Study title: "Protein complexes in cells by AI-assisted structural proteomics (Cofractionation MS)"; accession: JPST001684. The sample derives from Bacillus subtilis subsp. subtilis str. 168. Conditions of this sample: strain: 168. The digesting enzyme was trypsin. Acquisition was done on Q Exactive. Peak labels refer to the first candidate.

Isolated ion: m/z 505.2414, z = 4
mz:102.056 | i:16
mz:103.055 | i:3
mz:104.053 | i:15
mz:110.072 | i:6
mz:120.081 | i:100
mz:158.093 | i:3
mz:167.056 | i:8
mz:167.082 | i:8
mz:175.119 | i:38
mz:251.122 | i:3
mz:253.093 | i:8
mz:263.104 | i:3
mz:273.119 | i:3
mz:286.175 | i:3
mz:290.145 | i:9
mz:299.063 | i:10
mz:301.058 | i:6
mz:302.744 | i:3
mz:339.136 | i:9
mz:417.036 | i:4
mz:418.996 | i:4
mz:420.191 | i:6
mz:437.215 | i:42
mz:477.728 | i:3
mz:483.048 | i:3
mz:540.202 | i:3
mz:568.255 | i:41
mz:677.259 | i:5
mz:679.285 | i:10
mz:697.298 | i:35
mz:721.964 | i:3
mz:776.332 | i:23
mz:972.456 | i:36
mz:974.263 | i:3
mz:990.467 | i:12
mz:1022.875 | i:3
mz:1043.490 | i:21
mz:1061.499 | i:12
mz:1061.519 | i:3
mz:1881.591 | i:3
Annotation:
ion	m/z
E immonium	102.056
M immonium	104.053
H immonium	110.072
F immonium	120.081
y1-NH3+	158.093
y1+	175.119
b2+	253.093
int FD	263.104
y2-NH3+	273.119
int ITA	286.175
y2+	290.145
b6++	339.136
y3-NH3+	420.191
y3+	437.215
b5+	540.202
y4+	568.255
b6+	677.259
y5-H2O+	679.285
y5+	697.298
b7+	776.332
b9-H2O+	972.456
b9+	990.467
b10-H2O+	1043.490
b10+	1061.499
Best hit: DHTADHVITAFIEMFDR
Estimated confidence: 0.99
Elemental formula: C89H132N24O28S
Mass error: +0.1 ppm
Explained intensity: 87%
Bond coverage: 11 of 16
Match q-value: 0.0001
Protein's organism: Bacillus subtilis
Neutral mass: 2016.936 Da